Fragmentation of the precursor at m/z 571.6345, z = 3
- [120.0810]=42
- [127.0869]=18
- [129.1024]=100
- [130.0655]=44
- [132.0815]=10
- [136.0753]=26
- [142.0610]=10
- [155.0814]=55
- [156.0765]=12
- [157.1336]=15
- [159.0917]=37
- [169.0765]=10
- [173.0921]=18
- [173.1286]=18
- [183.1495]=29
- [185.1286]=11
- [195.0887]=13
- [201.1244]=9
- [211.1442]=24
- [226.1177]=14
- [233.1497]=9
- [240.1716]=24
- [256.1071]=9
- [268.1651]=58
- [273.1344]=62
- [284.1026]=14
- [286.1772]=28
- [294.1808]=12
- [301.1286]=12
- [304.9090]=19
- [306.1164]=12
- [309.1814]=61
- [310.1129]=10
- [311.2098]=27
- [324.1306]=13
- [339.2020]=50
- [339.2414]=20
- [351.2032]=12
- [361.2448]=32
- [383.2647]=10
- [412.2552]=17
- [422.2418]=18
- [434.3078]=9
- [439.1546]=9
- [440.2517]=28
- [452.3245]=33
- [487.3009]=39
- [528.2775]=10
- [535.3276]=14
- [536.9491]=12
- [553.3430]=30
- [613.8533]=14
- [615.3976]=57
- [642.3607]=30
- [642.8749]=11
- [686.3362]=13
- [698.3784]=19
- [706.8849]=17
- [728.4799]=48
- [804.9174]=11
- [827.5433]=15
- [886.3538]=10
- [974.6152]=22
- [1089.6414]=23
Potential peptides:
1. NWEGHDFVIKARQL: 0.99
Mods: none | Share of listed intensity explained: 33% | Bonds covered: 9 of 13 | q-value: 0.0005 | From protein: Uncharacterized protein (HERILL_LOCUS7955, A0A7R8UQI8) | Protein's organism: Hermetia illucens
Marked peaks:
- 487.3009: y4
- 615.3976: y5
- 728.4799: y6
- 827.5433: y7
- 974.6152: y8
- 1089.6414: y9
- 613.8533: y10++
- 642.3607: y11++
- 706.8849: y12++
- 301.1286: b2
- 886.3538: b7
- 698.3784: y12-NH3++
- 284.1026: b2-NH3
- 273.1344: a2
- 310.1129: GHD internal
- 324.1306: EGH internal
- 439.1546: EGHD internal
- 120.0810: Imm-F
- 159.0917: Imm-W

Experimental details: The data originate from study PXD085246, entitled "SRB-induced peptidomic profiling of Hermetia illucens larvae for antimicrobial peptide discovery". The sample derives from Hermetia illucens. Conditions of this sample: material: whole larvae; time: fifth-instar larvae, 24 h after challenge; treatment: untreated control; extract: 8 M urea lysate, ultrafiltration filtrate (peptides). The workflow contained no protease digestion step. Instrument used: Q Exactive HF-X. Fragmentation used: HCD.